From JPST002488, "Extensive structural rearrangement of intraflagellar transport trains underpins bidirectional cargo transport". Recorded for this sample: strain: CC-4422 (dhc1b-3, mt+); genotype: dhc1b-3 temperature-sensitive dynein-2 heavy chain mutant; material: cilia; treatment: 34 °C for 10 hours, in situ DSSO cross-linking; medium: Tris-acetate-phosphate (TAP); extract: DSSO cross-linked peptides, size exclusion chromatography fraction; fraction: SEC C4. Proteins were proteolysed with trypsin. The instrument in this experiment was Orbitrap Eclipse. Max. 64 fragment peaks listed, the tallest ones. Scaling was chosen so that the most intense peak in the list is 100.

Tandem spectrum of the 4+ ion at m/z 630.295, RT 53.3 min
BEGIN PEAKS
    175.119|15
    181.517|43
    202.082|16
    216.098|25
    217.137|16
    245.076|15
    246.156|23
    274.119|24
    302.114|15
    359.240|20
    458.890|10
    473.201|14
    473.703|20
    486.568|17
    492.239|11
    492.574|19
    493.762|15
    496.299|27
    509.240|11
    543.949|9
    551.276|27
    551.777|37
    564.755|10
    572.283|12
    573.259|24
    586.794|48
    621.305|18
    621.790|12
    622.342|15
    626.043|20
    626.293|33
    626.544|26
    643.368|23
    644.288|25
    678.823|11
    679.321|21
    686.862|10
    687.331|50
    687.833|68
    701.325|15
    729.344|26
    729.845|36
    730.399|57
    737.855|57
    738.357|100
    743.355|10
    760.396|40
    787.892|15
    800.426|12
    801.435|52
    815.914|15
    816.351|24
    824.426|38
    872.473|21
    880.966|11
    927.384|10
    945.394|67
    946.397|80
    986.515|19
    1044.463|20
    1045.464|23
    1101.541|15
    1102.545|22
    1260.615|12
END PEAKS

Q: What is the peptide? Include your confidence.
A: DWKAAEDEVTNSADNAASFHLAR [very strong, 99%]

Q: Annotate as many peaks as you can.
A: 175.119 [y1], 202.082 [internal-NS], 216.098 [internal-TN], 245.076 [internal-ED], 246.156 [y2], 274.119 [a2], 302.114 [b2], 359.240 [y3], 473.201 [b8++], 492.239 [y14+++], 492.574 [y14+++ iso1], 493.762 [y9++], 496.299 [y4], 551.276 [y10++], 572.283 [b5], 573.259 [b10++], 586.794 [y11++], 621.305 [y12-H2O++], 626.043 [p-NH3++++], 626.293 [p-NH3++++ iso1], 626.544 [p-NH3++++ iso2], 643.368 [y5], 678.823 [y13-NH3++], 687.331 [y13++], 687.833 [y13++ iso1], 701.325 [b6], 729.344 [y14-NH3++], 729.845 [y14-NH3++ iso1], 730.399 [y6], 737.855 [y14++], 738.357 [y14++ iso1], 801.435 [y7], 816.351 [b7], 872.473 [y8], 927.384 [b8-H2O], 945.394 [b8], 946.397 [b8 iso1], 986.515 [y9], 1044.463 [b9], 1045.464 [b9 iso1], 1101.541 [y10]

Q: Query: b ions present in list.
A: b2, b5, b6, b7, b8, b9 and b10.

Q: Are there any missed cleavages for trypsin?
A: Yes, 1: after K3.